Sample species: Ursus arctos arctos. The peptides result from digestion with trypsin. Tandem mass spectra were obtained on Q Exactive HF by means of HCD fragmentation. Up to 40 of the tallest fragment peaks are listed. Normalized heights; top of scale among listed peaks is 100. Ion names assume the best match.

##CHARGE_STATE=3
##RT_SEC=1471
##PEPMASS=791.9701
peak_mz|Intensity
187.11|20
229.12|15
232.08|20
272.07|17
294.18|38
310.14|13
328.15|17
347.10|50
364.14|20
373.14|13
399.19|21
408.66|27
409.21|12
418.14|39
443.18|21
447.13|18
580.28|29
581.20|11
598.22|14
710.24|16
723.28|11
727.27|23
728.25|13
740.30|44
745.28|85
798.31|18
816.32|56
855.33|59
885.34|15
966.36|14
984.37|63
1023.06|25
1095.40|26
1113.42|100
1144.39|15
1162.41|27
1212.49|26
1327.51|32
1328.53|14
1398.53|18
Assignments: 294.18 y2; 409.21 y3; 740.30 y6; 855.33 y7; 984.37 y8; 1113.42 y9; 1212.49 y10; 1327.51 y11; 418.14 b3; 745.28 b6; 816.32 b7; 1162.41 b10; 723.28 y6-NH3; 966.36 y8-H2O; 1095.40 y9-H2O; 272.07 b2-NH3; 598.22 b5-H2O; 727.27 b6-H2O; 728.25 b6-NH3; 798.31 b7-H2O; 229.12 int(VE); 232.08 int(AC[Carbamidomethyl]); 310.14 int(EPT-H2O); 328.15 int(EPT); 347.10 int(C[Carbamidomethyl]AD); 399.19 int(PTEA); 447.13 int(DC[Carbamidomethyl]GN)
Peptide matches:
  QC[Carbamidomethyl]EPTEAC[Carbamidomethyl]ADVEEDC[Carbamidomethyl]GNDFK (99%)
Modified residues: carbamidomethylation on C2, carbamidomethylation on C8 and carbamidomethylation on C15
Share of listed intensity explained: 78%
Bond coverage: 11 of 19
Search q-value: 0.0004
Protein: Complement component C9 (C9, A0A384C7Q7)